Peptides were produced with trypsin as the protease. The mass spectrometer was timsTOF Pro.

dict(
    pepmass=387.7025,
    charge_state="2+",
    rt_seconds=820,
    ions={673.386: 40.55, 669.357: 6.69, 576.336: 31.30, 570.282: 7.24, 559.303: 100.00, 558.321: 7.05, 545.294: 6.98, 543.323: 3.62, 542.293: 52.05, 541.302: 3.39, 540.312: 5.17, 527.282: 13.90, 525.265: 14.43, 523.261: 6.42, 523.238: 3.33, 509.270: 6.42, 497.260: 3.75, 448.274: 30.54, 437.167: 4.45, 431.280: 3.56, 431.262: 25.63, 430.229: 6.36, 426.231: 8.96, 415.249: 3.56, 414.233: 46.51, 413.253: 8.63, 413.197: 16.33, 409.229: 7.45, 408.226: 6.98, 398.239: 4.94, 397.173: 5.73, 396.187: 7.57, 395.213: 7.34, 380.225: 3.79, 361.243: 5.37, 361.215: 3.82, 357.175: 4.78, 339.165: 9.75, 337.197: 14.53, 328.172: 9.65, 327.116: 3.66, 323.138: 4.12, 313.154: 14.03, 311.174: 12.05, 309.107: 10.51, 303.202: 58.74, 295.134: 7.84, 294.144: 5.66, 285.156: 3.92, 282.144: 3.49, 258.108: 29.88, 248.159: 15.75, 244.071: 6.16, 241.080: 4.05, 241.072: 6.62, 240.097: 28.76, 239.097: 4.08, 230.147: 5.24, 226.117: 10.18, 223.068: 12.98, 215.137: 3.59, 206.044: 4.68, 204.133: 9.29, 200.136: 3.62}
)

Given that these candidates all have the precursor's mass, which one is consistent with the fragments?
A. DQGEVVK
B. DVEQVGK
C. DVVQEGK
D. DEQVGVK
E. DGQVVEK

The answer is B. Matches among the b and y ions: 0 for A, 3 for B, 1 for C, 1 for D and 0 for E.

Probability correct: 90%
Peaks accounted for: 204.133 y2, 285.156 internal QVG, 303.202 y3, 339.165 internal VEQ-H2O, 357.175 internal VEQ, 413.253 y4-H2O, 414.233 y4-NH3, 431.262 y4, 542.293 y5-H2O
Likely interfering peptide: TPQSLTK, charge 2, m/z 387.72; its peaks: 248.159 y2, 361.243 y3, 448.274 y4, 527.282 b5, 576.336 y5, 673.386 y6